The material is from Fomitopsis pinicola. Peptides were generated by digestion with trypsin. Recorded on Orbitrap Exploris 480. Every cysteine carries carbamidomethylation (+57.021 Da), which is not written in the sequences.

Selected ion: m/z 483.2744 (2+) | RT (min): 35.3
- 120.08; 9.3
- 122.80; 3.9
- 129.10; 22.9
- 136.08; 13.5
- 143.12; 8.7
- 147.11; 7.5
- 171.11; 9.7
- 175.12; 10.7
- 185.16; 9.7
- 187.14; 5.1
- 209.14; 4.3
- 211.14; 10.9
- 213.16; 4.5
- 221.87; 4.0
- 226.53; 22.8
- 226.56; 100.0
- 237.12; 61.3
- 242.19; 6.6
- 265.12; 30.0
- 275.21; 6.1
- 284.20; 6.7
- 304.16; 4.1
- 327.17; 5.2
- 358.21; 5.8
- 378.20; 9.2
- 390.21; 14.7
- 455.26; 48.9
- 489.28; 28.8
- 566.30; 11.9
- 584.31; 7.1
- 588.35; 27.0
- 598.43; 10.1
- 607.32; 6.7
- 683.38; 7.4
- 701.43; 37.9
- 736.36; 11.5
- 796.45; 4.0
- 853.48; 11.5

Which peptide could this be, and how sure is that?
{"TYLVVGASR": "99%"}

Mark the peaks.
* 175.12 = y1 +R
* 390.21 = y4 +GAS
* 489.28 = y5 +V
* 588.35 = y6 +V
* 701.43 = y7 +L
* 265.12 = b2 +TY
* 378.20 = b3 +L
* 237.12 = a2
* 136.08 = immonium Y
Looks chimeric with: LGLVEPPNK (2+), giving y1 147.11, b2 171.11, b3 284.20, y3 358.21, y4 455.26, y5 584.31, y8 853.48